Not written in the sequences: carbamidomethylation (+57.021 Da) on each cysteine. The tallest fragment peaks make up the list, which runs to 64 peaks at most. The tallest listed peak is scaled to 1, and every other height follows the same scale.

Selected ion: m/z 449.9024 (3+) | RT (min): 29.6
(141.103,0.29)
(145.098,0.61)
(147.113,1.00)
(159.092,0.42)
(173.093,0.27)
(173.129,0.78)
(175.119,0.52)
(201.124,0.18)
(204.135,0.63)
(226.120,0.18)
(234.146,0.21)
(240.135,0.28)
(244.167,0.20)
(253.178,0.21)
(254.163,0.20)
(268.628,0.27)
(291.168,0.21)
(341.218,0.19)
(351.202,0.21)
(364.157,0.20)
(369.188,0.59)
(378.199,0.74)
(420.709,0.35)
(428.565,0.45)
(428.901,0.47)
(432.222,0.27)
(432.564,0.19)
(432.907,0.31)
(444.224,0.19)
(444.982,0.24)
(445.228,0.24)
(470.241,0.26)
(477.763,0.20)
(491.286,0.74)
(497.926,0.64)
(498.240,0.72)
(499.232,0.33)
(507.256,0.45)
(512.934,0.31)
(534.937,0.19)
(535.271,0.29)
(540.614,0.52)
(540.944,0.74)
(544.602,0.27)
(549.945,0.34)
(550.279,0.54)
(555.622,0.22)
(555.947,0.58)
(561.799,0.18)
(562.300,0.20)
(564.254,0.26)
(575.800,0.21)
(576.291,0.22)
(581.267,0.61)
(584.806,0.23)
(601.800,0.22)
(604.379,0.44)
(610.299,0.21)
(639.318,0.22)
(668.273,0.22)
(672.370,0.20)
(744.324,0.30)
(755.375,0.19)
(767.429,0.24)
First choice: KEGEHYIISGSK
Estimated probability: 0.99
Next best: none in contention
Explained intensity: 22% | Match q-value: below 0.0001
Annotated peaks: 147.11 = y1; 491.29 = y5; 378.20 = y4; 581.27 = b5; 744.32 = b6; 240.14 = b2-18; 767.43 = y7; 234.15 = y2; 291.17 = y3; 610.30 = y11(2+); 364.16 = b6-17(2+); 444.22 = precursor-17(3+)

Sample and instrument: Sample source (organism): Bombyx mori. Recorded for this sample: material: whole animal; time: pupa, day 3 post-pupation; stage: pupa. The proteins underwent trypsin digestion. Instrument and fragmentation method: Orbitrap Exploris 480, HCD.